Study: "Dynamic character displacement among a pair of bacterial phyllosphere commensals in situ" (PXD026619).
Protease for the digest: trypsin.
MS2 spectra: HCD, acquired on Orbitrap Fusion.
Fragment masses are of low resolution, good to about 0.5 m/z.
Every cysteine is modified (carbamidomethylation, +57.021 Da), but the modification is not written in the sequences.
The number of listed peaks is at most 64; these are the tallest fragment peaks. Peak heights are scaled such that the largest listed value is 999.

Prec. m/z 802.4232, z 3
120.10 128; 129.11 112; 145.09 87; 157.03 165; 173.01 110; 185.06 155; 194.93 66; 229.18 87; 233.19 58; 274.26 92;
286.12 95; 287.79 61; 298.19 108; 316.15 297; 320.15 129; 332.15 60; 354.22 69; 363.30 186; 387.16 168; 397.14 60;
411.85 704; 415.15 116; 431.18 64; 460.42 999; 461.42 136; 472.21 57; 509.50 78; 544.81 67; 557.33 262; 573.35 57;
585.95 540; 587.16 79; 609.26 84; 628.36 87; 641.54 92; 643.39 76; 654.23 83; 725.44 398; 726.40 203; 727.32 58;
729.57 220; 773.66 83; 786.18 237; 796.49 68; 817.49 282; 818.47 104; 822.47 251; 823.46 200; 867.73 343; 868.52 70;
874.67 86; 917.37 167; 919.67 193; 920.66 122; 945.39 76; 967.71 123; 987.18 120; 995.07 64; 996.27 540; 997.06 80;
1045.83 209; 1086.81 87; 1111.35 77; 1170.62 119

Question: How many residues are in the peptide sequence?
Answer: It has 24 residues.

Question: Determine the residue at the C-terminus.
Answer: Lysine [K].

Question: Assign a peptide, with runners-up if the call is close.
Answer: SPMVGTVYLSAEPGAKPFAAVGQK 0.99

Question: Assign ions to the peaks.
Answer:
- 120.10: imm F
- 129.11: y1-H2O
- 157.03: a2
- 185.06: b2
- 298.19: b3-H2O
- 316.15: b3
- 332.15: y3
- 397.14: b4-H2O
- 415.15: b4
- 431.18: y4
- 472.21: b5
- 585.95: y12++
- 609.26: b12-H2O++
- 641.54: y13-H2O++
- 729.57: y15++
- 773.66: y23+++
- 786.18: y16++ or b16-H2O++
- 796.49: precursor-H2O+++
- 817.49: y8
- 818.47: y8 13C
- 867.73: y17++
- 917.37: y18++ or b18++
- 945.39: y9
- 967.71: y19++
- 987.18: y20-H2O++
- 996.27: y20++
- 1045.83: y21++
- 1111.35: y22++
- 1170.62: y12

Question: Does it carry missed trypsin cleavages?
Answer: No missed cleavages.

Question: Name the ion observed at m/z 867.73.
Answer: The annotation at m/z 867.73 is y17++, which stands for the last 17 residues (YLSAEPGAKPFAAVGQK), charge 2+.